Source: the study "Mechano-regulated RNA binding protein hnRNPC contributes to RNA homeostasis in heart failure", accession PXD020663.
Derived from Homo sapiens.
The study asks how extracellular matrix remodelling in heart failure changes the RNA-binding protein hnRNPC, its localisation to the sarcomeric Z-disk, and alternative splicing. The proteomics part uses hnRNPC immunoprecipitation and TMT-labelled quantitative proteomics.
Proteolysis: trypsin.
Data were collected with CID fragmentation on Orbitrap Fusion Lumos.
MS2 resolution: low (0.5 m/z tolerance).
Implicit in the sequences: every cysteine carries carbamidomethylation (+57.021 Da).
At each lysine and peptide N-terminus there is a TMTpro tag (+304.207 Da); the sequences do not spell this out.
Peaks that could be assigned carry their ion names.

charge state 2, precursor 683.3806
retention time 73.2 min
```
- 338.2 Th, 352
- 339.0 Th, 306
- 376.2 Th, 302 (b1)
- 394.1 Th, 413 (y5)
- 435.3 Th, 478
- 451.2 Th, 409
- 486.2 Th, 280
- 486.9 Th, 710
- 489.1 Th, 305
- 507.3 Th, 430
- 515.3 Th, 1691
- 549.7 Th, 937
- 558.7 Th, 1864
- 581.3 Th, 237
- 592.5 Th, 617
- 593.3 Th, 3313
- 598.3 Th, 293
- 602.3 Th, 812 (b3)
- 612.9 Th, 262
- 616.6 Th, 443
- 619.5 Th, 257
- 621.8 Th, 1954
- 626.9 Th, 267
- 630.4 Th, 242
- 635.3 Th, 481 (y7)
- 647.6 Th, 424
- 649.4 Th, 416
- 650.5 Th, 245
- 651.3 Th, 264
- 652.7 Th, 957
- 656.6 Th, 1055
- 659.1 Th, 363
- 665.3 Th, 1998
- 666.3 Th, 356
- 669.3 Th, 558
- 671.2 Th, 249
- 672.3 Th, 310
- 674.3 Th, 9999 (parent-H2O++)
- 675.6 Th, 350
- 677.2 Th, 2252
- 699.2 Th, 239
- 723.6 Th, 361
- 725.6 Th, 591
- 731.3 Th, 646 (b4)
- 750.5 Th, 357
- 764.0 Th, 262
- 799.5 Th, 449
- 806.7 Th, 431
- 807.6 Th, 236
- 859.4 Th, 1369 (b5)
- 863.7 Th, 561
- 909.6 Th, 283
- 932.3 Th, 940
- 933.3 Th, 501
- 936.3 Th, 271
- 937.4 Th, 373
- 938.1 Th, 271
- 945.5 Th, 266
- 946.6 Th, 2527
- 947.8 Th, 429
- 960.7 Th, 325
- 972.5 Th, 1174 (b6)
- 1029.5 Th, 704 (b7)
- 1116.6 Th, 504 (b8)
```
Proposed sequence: ALLEQLGSSGS, high, 99%
PTMs: only the fixed ones
Calculated monoisotopic mass: 1364.7472 Da
Error: -0.4 ppm
Matched intensity: 32%
Bond coverage: 7 of 10
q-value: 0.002
Protein: NLR family member X1 (NLRX1, Q86UT6)
Organism: Homo sapiens